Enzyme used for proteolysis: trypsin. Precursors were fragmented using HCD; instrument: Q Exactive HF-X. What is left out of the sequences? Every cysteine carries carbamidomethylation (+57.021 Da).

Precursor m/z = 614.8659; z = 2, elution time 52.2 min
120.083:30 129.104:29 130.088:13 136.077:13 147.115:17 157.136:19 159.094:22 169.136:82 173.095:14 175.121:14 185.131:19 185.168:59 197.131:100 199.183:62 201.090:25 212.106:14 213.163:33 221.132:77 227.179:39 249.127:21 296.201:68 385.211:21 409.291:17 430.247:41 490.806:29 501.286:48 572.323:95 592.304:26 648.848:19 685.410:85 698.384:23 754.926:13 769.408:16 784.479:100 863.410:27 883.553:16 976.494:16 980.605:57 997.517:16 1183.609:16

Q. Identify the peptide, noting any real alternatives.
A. TFPVVLAAPTGR
Confidence: 99%

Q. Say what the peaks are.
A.
- y1, 175.12
- y4, 430.25
- y5, 501.29
- y6, 572.32
- y7, 685.41
- y8, 784.48
- y9, 883.55
- y10, 980.61
- y10(2+), 490.81
- b2, 249.13
- a2, 221.13
- internal-LA-28, 157.14
- internal-PV-28, 169.14
- internal-LA, 185.13
- internal-VL-28, 185.17
- internal-PV, 197.13
- internal-VL, 213.16
- internal-PVV, 296.20
- Imm-F, 120.08

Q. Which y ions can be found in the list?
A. y1, y4, y5, y6, y7, y8, y9 and y10.

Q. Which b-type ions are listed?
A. b2.

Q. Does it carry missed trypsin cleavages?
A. None were missed.